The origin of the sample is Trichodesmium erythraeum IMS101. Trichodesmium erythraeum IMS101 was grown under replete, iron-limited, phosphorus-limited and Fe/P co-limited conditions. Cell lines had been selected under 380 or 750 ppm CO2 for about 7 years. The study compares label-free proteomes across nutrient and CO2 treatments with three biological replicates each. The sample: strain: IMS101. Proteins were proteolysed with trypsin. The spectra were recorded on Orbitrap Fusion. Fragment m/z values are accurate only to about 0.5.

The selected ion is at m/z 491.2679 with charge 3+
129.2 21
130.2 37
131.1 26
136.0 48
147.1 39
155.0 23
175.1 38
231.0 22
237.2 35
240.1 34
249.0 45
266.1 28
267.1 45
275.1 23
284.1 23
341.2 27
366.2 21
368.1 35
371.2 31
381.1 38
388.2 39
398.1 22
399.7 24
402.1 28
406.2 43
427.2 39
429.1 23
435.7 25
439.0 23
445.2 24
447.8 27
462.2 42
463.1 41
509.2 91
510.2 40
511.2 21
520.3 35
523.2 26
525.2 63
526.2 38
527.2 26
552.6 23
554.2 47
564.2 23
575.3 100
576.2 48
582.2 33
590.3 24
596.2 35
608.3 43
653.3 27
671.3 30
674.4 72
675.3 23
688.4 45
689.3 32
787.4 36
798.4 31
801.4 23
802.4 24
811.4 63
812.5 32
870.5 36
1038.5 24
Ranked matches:
- IQQATELYHQIK (90%)
PTMs: none
Calculated mass: 1470.7831 Da
Precursor error: -0.8 ppm
Cleavages seen: 5 of 11
Protein match: TIGR04376 family protein (Tery_4318, Q10WR1)
Taxon: Trichodesmium erythraeum
Residues the ladder does not order: I1-E6, Q10-I11
Explained peaks:
129.2 21 y1-H2O
130.2 37 none
131.1 26 none
136.0 48 imm(Y)
147.1 39 y1
155.0 23 none
175.1 38 none
231.0 22 none
237.2 35 none
240.1 34 none
249.0 45 none
266.1 28 none
267.1 45 none
275.1 23 none
284.1 23 none
341.2 27 none
366.2 21 none
368.1 35 none
371.2 31 none
381.1 38 none
388.2 39 y3
398.1 22 none
399.7 24 none
402.1 28 none
406.2 43 none
427.2 39 none
429.1 23 none
435.7 25 none
439.0 23 none
445.2 24 none
447.8 27 none
462.2 42 none
463.1 41 none
509.2 91 none
510.2 40 none
511.2 21 none
520.3 35 none
523.2 26 none
525.2 63 y4
526.2 38 none
527.2 26 none
552.6 23 none
554.2 47 none
564.2 23 none
575.3 100 none
576.2 48 none
582.2 33 none
590.3 24 none
596.2 35 none
608.3 43 none
653.3 27 b6-H2O
671.3 30 b6
674.4 72 none
675.3 23 none
688.4 45 y5
689.3 32 none
787.4 36 none
798.4 31 none
801.4 23 y6
802.4 24 none
811.4 63 none
812.5 32 none
870.5 36 none
1038.5 24 none